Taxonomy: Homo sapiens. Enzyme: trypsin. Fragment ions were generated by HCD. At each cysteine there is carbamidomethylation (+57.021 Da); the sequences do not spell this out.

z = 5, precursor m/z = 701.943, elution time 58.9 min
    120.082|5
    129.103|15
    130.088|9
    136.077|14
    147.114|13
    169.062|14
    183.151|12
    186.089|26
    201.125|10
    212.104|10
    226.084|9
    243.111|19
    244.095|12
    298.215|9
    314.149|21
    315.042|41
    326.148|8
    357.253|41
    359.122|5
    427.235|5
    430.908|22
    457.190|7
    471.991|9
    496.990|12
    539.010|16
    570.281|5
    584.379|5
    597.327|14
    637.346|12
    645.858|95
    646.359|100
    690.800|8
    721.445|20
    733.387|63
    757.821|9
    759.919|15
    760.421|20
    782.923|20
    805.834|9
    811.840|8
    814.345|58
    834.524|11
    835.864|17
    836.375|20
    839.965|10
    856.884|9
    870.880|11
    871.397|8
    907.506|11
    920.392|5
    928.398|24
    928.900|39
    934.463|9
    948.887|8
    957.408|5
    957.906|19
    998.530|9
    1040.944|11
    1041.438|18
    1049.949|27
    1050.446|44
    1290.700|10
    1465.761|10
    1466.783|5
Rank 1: (+42.01)-GQYQGLSQDPNSLSNLDQDLPNNMIHQVPIK, probability 90%
Modifications: acetylation on the N-terminus
Share of listed intensity explained: 38%
Backbone bonds with an ion: 9 of 30
Protein: UDP-glucose:glycoprotein glucosyltransferase 1 (UGGT1, Q9NYU2)
Location: 1436-1466
Neutral mass: 3504.679 Da
Order not fixed by the main ion series: G1-G5, L6-Q18, D19-L20, N22-M24, Q27-V28, P29-I30
Assigned peaks: 129.103 is y1-H2O+; 130.088 is y1-NH3+; 136.077 is immonium Y; 147.114 is y1+; 326.148 is int(PNN); 357.253 is y3+; 359.122 is int(DQD); 430.908 is y11+++; 457.190 is int(PNNM); 584.379 is y5+; 597.327 is y10++; 637.346 is y11-NH3++; 645.858 is y11++; 646.359 is y11++ isotope; 721.445 is y6+; 759.919 is y13++; 760.421 is y13++ isotope; 834.524 is y7+; 1290.700 is y11+; 1465.761 is y26++